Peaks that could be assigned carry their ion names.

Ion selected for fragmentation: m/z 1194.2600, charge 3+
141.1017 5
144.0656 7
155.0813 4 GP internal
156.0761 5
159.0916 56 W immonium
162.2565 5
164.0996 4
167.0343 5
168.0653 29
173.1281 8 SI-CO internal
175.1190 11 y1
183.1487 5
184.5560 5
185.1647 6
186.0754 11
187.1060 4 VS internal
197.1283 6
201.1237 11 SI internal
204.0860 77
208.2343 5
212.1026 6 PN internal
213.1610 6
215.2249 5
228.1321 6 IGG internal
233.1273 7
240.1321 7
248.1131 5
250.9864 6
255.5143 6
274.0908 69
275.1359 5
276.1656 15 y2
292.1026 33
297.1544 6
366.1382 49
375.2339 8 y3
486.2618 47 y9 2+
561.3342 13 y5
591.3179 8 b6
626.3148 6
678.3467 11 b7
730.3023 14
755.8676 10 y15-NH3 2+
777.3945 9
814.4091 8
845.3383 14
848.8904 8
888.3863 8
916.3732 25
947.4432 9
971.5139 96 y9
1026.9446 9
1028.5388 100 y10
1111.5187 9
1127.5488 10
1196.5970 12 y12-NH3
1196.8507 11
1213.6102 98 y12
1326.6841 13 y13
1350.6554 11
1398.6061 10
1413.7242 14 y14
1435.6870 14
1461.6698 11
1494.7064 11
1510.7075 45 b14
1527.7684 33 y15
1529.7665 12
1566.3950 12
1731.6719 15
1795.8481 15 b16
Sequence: YSIGGLSPNSEYEIWVSAVNSIGQGPPSESVVTR isolated at M+1
Confidence: fairly confident, 90%
PTMs: none
Formula: C158H243N41O54
Protein: Receptor-type tyrosine-protein phosphatase S (PTPRS, Q13332)
Location: 387-420
Species: Homo sapiens
Neutral mass: 3579.758 Da (M+1 peak)

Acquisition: Sample organism: Homo sapiens. Sample conditions: strain: HEK293T; material: virus-like particles; genotype: GAG-RNF41 bait. Peptides were produced with trypsin as the protease. Note that fragmentation was by HCD.